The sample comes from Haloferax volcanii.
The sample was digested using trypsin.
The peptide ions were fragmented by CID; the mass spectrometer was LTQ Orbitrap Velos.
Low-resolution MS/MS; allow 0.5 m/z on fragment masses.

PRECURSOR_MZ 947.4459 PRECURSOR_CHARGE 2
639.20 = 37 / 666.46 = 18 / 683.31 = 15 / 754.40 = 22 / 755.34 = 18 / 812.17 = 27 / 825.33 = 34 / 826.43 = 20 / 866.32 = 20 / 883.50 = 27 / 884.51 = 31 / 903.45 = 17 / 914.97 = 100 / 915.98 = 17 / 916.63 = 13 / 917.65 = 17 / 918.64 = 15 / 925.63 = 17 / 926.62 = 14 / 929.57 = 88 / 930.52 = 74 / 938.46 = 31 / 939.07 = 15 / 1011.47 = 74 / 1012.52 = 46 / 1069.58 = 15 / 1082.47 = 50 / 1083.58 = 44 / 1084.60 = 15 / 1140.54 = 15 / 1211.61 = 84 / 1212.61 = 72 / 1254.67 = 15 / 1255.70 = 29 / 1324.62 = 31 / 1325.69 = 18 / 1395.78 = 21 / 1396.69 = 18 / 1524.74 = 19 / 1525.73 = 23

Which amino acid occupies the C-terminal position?
K, lysine.

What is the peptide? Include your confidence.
{"QAAVEAIEAGEADGYTGNK": "very high, 99%"}

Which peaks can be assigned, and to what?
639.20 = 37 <y6> / 666.46 = 18 <b7-NH3> / 683.31 = 15 <b7> / 754.40 = 22 <y7> / 755.34 = 18 <unassigned> / 812.17 = 27 <unassigned> / 825.33 = 34 <y8> / 826.43 = 20 <y8 13C> / 866.32 = 20 <b9-NH3> / 883.50 = 27 <b9> / 884.51 = 31 <unassigned> / 903.45 = 17 <unassigned> / 914.97 = 100 <unassigned> / 915.98 = 17 <unassigned> / 916.63 = 13 <unassigned> / 917.65 = 17 <unassigned> / 918.64 = 15 <unassigned> / 925.63 = 17 <unassigned> / 926.62 = 14 <unassigned> / 929.57 = 88 <unassigned> / 930.52 = 74 <unassigned> / 938.46 = 31 <precursor-H2O^2> / 939.07 = 15 <unassigned> / 1011.47 = 74 <y10> / 1012.52 = 46 <y10 13C> / 1069.58 = 15 <b11> / 1082.47 = 50 <y11> / 1083.58 = 44 <unassigned> / 1084.60 = 15 <unassigned> / 1140.54 = 15 <b12> / 1211.61 = 84 <y12> / 1212.61 = 72 <y12 13C> / 1254.67 = 15 <unassigned> / 1255.70 = 29 <b13> / 1324.62 = 31 <y13> / 1325.69 = 18 <y13 13C> / 1395.78 = 21 <y14> / 1396.69 = 18 <y14 13C> / 1524.74 = 19 <y15> / 1525.73 = 23 <y15 13C>

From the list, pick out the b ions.
b7, b9, b11, b12 and b13.

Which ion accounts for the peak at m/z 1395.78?
The peak at m/z 1395.78 belongs to y14, i.e. the last 14 residues (AIEAGEADGYTGNK), charge 1+.